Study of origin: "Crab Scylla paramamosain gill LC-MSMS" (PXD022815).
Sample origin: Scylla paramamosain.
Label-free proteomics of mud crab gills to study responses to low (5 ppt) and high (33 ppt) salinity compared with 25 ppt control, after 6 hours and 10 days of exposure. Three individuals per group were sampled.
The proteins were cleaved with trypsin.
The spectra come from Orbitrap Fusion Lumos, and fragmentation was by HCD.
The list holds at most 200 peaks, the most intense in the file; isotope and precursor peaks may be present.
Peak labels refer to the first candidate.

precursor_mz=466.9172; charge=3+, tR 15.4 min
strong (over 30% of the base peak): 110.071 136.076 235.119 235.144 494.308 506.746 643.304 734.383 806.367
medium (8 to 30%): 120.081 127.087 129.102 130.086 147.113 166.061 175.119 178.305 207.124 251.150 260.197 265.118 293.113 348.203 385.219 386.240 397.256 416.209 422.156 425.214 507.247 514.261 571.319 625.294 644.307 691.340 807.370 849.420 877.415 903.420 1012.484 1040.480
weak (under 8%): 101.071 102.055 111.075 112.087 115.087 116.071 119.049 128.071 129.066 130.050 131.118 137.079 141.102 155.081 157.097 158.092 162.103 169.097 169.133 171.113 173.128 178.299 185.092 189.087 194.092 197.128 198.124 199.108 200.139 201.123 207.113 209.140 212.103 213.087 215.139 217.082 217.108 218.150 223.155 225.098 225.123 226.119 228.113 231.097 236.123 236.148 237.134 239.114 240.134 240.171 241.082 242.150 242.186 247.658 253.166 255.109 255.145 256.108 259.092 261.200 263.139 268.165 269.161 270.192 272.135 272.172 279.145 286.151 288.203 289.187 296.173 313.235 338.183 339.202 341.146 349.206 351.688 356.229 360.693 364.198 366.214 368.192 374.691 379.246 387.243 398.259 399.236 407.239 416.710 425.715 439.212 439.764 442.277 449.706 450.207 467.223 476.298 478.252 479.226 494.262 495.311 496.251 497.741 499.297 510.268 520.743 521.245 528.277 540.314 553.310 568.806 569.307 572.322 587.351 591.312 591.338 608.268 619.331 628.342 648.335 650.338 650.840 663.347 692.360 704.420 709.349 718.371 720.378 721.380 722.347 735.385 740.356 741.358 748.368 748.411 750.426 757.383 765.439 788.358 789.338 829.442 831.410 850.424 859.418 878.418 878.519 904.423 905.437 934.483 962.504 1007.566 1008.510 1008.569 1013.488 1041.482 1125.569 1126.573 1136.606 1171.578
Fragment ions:
- 147.11: y1 +K
- 260.20: y2 +L
- 397.26: y3 +H
- 494.31: y4 +P
- 247.66: y4^2
- 765.44: y6 +RD
- 878.52: y7 +I
- 439.76: y7^2
- 1007.57: y8 +E
- 1136.61: y9 +E
- 568.81: y9^2
- 650.34: y10^2 +Y
- 263.14: b2 +VY
- 129.10: y1-H2O
- 130.09: y1-NH3
- 242.19: y2-H2O
- 379.25: y3-H2O
- 476.30: y4-H2O
- 748.41: y6-NH3
- 235.14: a2
- 348.20: PHL internal
- 385.22: IRD internal
- 399.24: EIR internal
- 422.16: YEE internal
- 514.26: EIRD internal
- 528.28: EEIR internal
- 102.06: imm E
- 110.07: imm H
- 112.09: imm R-NH3
- 136.08: imm Y
- 111.08: imm H iso1
- 137.08: imm Y iso1
- 236.15: a2 iso1
- 261.20: y2 iso1
- 349.21: PHL internal iso1
- 398.26: y3 iso1
- 495.31: y4 iso1
- 569.31: y9^2 iso1
- 650.84: y10^2 iso1
- 1008.57: y8 iso1
Best candidate: VYEEIRDPHLK, 0.99
Modified residues: none
Calculated monoisotopic mass: 1397.7303 Da
Mass error: -0.4 ppm
Explained intensity: 32%
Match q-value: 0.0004
Protein: Tyrosinase copper-binding domain-containing protein (O3P69_015327, A0AAW0T3R8)
Position in protein: 45-55
Protein's organism: Scylla paramamosain
Observed mass: 1397.730 Da